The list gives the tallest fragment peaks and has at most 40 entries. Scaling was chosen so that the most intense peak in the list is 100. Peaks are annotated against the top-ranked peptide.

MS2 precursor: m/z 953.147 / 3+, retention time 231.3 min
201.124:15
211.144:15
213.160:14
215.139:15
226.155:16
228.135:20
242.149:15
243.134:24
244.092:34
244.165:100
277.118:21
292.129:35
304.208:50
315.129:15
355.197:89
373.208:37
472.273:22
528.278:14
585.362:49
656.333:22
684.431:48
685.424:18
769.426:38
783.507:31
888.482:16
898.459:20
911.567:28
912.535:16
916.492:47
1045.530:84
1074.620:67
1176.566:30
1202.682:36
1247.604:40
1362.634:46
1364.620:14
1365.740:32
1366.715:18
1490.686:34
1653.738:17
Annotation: 244.165 y2, 373.208 y3, 472.273 y4, 585.362 y5, 684.431 y6, 783.507 y7, 911.567 y8, 1074.620 y9, 1202.682 y10, 1365.740 y11, 1364.620 b11, 226.155 y2-H2O, 355.197 y3-H2O, 213.160 int(VL), 228.135 int(QV), 242.149 int(QL), 244.092 int(DQ), 277.118 int(FE), 292.129 int(QY), 315.129 int(ADQ)
Proposed sequence: ERLDQLFEM[Oxidation]ADQYQYQVVLVEPK 0.90
Modifications: oxidation on M9
Molecular formula: C128H197N31O41S
Calculated monoisotopic mass: 2856.4004 Da
Bonds covered: 11 of 22
Source protein: 2',3'-cyclic-nucleotide 3'-phosphodiesterase (Cnp, P16330)
Location: 128-150
Taxon: Mus musculus
Precursor neutral mass: 2856.419 Da
Order not shown by the fragments: E1-D11, P22-K23

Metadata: The study's record names Callithrix jacchus and Mus musculus. Protease: trypsin. Setup: Q Exactive HF-X, HCD.